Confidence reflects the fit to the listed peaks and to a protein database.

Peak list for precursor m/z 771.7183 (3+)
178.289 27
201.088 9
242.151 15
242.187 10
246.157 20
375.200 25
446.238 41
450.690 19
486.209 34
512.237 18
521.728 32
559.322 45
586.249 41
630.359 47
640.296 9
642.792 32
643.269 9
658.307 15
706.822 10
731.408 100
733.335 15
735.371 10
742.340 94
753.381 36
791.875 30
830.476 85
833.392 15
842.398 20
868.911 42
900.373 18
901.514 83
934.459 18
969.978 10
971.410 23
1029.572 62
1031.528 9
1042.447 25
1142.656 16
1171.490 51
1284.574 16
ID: QEQQEQEAAELQAVTAIAEGR[Methyl] (prob. 55%) / QEQQEQEAAELQAVTAIAE[Methyl]GR (prob. 35%)
Localization is not certain.
Protein: DNA-directed RNA polymerase subunit omega (rpoZ, P0A802)
Location: 70-90
Marked peaks, taking the likeliest candidate:
731.408	y7
830.476	y8
901.514	y9
1029.572	y10
1171.490	b10
630.359	y6
559.322	y5
446.238	y4
1042.447	b9
375.200	y3
971.410	b8
246.157	y2
900.373	b7
1142.656	y11
1284.574	b11
242.151	int. LQ
643.269	b5
201.088	int. EA

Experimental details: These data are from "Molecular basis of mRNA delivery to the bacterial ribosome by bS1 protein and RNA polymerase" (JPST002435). Derived from Escherichia coli. Recorded for this sample: fraction: peptide SEC fraction 7. Protein digestion was performed with trypsin. Measured on Orbitrap Fusion Lumos (HCD).